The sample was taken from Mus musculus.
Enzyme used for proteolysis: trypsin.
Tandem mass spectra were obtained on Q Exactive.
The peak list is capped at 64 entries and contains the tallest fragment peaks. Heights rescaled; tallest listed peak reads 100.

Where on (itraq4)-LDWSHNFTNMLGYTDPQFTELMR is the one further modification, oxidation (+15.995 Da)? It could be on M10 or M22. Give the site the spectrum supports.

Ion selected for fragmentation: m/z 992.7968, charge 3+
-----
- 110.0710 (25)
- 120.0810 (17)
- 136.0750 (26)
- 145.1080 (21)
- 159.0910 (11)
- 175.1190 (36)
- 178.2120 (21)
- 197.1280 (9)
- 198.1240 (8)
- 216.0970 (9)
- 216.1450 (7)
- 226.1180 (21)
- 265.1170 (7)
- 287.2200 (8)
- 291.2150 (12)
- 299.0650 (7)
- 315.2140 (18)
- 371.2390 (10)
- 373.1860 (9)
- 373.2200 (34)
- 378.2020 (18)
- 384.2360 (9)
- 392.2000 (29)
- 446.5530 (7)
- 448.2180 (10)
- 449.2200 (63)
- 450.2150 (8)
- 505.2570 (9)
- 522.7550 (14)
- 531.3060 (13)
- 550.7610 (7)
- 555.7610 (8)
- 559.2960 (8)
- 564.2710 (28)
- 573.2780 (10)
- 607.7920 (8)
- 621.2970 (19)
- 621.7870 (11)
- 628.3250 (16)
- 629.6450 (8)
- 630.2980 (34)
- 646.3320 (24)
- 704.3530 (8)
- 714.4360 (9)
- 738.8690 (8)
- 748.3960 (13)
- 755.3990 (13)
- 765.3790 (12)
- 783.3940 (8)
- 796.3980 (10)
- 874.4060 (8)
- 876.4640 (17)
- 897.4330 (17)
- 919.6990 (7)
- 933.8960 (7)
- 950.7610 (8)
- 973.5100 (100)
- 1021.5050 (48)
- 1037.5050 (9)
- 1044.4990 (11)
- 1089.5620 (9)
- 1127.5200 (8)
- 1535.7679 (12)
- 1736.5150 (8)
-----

Site: M10. Peptide: (itraq4)-LDWSHNFTNM(ox)LGYTDPQFTELMR. M10 fits y6 at 796.3980 and y8 at 1021.5050; the alternative, M22, fails to.

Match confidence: high
Peak annotations:
y1	175.1190
y6	796.3980
y8	1021.5050
b2	373.2200
b3	559.2960
b4	646.3320
b5	783.3940
b5^2+	392.2000
b6	897.4330
b6^2+	449.2200
b7	1044.4990
b7^2+	522.7550
b8^2+	573.2780
b9^2+	630.2980
b4-H2O	628.3250
b5-H2O	765.3790
b8-H2O^2+	564.2710
b9-H2O^2+	621.2970
b9-NH3^2+	621.7870
a3	531.3060
a5	755.3990
internal PQ-CO	198.1240
internal TN	216.0970
internal PQ	226.1180
internal YT	265.1170
internal PQF	373.1860
immonium H	110.0710
immonium F	120.0810
immonium Y	136.0750
immonium W	159.0910
whole tag	145.1080